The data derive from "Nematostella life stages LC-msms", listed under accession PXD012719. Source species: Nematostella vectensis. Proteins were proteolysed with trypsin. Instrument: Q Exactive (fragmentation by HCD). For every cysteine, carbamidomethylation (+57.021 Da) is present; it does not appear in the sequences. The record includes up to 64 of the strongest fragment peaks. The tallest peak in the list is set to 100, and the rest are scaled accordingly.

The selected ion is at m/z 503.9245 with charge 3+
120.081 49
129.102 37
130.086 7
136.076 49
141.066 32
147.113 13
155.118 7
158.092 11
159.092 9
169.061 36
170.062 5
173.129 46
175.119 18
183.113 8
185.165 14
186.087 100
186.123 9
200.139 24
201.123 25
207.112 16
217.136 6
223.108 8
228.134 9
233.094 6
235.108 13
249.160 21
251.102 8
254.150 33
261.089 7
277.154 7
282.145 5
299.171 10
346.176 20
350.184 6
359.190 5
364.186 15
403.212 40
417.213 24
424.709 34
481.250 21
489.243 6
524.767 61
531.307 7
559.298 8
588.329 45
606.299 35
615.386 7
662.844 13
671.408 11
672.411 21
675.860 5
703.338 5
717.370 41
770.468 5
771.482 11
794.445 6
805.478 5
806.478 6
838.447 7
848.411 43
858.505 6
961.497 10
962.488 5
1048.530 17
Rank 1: ANLYSLMEGKPMR (near certain)
Modifications: none | Molecular formula: C65H108N18O19S2 | Calculated mass: 1508.7480 Da | Mass error: +2.5 ppm | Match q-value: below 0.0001 | Order not fixed by the main ion series: A1-N2, P11-M12
Ion assignments: 136.08 (immonium Y); 158.09 (a2); 169.06 (b2-NH3); 173.13 (internal SL-CO); 175.12 (y1); 183.11 (internal SL-H2O); 186.09 (b2); 186.12 (internal GK); 200.14 (internal NL-CO); 201.12 (internal SL); 223.11 (internal YS-CO); 228.13 (internal NL); 233.09 (internal ME-CO); 249.16 (internal LY-CO); 251.10 (internal YS); 261.09 (internal ME); 277.15 (internal LY); 282.15 (b3-NH3); 299.17 (b3); 346.18 (internal LYS-H2O); 350.18 (y6-H2O^2); 359.19 (y6^2); 364.19 (internal LYS); 403.21 (y3); 424.71 (y7^2); 481.25 (y8^2); 524.77 (y9^2); 531.31 (y4); 588.33 (y5); 606.30 (y10^2); 662.84 (y11^2); 717.37 (y6); 848.41 (y7); 961.50 (y8); 1048.53 (y9)